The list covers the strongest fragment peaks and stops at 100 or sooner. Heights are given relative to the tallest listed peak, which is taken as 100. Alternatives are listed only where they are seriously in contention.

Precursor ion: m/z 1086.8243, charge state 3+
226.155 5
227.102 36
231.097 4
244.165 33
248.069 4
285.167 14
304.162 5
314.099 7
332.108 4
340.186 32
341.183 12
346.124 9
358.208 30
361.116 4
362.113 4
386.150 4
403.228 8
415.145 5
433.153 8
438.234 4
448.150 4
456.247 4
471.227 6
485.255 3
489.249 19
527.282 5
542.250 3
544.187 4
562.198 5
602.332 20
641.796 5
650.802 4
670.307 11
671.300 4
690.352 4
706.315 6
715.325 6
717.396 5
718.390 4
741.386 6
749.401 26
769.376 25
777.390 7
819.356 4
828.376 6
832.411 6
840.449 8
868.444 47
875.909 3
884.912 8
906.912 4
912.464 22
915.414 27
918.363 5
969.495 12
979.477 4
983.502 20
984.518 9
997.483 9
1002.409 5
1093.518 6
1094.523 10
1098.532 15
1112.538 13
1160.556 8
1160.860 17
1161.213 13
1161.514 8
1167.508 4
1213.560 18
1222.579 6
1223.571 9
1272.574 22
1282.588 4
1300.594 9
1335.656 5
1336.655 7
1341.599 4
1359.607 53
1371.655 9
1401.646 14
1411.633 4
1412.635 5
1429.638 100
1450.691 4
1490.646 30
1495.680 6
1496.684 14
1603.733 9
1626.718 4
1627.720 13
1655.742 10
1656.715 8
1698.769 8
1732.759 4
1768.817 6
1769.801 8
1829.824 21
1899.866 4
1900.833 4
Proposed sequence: RQPC[Carbamidomethyl]QVVTEDSEPELMSC[Carbamidomethyl]EAYFLMNPK
Reliability: confident, 99%
Formula: C138H216N36O47S4; Precursor error: +0.3 ppm; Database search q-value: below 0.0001; Order not fixed by the main ion series: R1-Q2, P3-C4, P26-K27
Ions assigned:
| m/z | ion |
|---|---|
| 1429.638 | b12 |
| 1359.607 | y11 |
| 868.444 | b7 |
| 227.102 | int EP |
| 244.165 | y2 |
| 340.186 | int PEL |
| 1490.646 | y12 |
| 358.208 | y3 |
| 915.414 | y15 2+ |
| 749.401 | y6 |
| 769.376 | b6 |
| 1272.574 | y10 |
| 912.464 | y7 |
| 1829.824 | y15 |
| 983.502 | y8 |
| 602.332 | y5 |
| 489.249 | y4 |
| 1213.560 | b10 |
| 1098.532 | b9 |
| 1401.646 | a12 |
| 285.167 | b2 |
| 1112.538 | y9 |
| 969.495 | b8 |
| 341.183 | y3-NH3 |
| 670.307 | b5 |
| 1655.742 | b14 |
| 1094.523 | y9-H2O |
| 1603.733 | y13 |
| 1300.594 | b11 |
| 346.124 | int TED |
| 840.449 | a7 |
| 433.153 | int TEDS |
| 884.912 | b15 2+ |
| 314.099 | int EDS-H2O |
| 1768.817 | b15 |
| 706.315 | b12-H2O 2+ |
| 715.325 | b12 2+ |
| 828.376 | b14 2+ |
| 471.227 | int PELM |
| 741.386 | a6 |
| 226.155 | y2-H2O |
| 1412.635 | b12-H2O 13C |
| 641.796 | b11-H2O 2+ |
| 386.150 | int QPC[Carbamidomethyl] |
| 1282.588 | b11-H2O |
| 1341.599 | y11-H2O |
| 1899.866 | b16 |
| 1411.633 | b12-H2O |
| 650.802 | b11 2+ |
| 361.116 | int C[Carbamidomethyl]EA |
| 231.097 | int TE |
| 671.300 | y11-H2O 2+ |
| 248.069 | int SC[Carbamidomethyl] |
| 1732.759 | y14 |
| 906.912 | y15-NH3 2+ |
| 448.150 | int SC[Carbamidomethyl]EA |
| 332.108 | int EDS |
| 485.255 | b8 2+ |
| 542.250 | b4 |
| 875.909 | b15-H2O 2+ |

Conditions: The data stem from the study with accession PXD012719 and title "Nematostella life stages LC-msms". Organism: Nematostella vectensis. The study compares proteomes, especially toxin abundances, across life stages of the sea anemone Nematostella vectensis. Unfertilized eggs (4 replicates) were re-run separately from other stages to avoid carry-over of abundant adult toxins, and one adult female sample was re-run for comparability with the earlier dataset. Eggs dejellied with cysteine; lysis in 8 M urea/ammonium bicarbonate, DTT/iodoacetamide, trypsin digestion, C18 StageTip desalting; nanoUHPLC 180-min gradient on 50 cm PepMap C18, Q Exactive Plus, data-dependent top-15 HCD. Digested with trypsin. The technique used to fragment the peptides was HCD.